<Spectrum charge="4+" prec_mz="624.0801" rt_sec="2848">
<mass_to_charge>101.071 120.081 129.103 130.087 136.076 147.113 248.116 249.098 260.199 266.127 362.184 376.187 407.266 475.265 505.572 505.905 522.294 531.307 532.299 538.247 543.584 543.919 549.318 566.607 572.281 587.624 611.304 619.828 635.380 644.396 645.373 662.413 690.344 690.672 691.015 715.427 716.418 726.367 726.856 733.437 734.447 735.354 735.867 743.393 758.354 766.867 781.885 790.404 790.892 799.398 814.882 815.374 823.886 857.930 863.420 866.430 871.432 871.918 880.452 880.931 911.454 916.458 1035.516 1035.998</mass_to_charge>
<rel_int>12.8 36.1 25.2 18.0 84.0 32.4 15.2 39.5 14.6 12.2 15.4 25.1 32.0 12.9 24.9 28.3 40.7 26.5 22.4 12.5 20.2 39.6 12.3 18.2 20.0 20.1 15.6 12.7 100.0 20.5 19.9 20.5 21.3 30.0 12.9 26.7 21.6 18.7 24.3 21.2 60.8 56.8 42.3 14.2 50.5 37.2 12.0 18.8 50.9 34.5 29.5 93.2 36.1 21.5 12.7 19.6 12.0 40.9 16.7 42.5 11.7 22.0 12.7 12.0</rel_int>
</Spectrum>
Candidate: QHLLGLAYQGLNADNLVIDFIK plus a potassium ion in place of a proton (+37.956 Da), site not determined - probable, 90%
Protein match: Methyl-coenzyme M reductase subunit beta (mcrB, Q6LWZ9)
Location: 236-257
Protein's organism: Methanococcus maripaludis
Observed mass: 2492.291 Da
Peak labels:
m/z 101.07: a1
m/z 120.08: F immonium
m/z 129.10: y1-H2O
m/z 130.09: y1-NH3
m/z 136.08: Y immonium
m/z 147.11: y1
m/z 248.12: b2-H2O
m/z 249.10: b2-NH3
m/z 260.20: y2
m/z 266.13: b2
m/z 362.18: b3-NH3
m/z 376.19: IDF internal
m/z 407.27: y3
m/z 475.27: b4-NH3
m/z 522.29: y4
m/z 531.31: b5-H2O
m/z 549.32: b5
m/z 619.83: parent-NH3⁴⁺
m/z 635.38: y5
m/z 644.40: b6-H2O
m/z 645.37: b6-NH3
m/z 715.43: b7-H2O
m/z 716.42: b7-NH3
m/z 726.37: y13-H2O²⁺
m/z 726.86: y13-NH3²⁺
m/z 733.44: b7
m/z 734.45: y6
m/z 758.35: b14-NH3²⁺
m/z 766.87: b14²⁺
m/z 790.40: y14-H2O²⁺
m/z 790.89: y14-NH3²⁺
m/z 799.40: y14²⁺
m/z 814.88: b15-H2O²⁺
m/z 815.37: b15-NH3²⁺
m/z 823.89: b15²⁺
m/z 871.43: b16-H2O²⁺
m/z 871.92: b16-NH3²⁺
m/z 880.93: y15²⁺
m/z 916.46: y16²⁺
m/z 1035.52: b19-NH3²⁺

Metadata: Species listed for the study: Nitratidesulfovibrio vulgaris str. Hildenborough and Methanococcus maripaludis S2. The sample: treatment: monoculture; material: whole cells; medium: CCMA medium, anaerobic, 37 °C; time: stationary phase. For digestion, trypsin was used. Mass spectrometer Orbitrap Exploris 480, fragmentation HCD.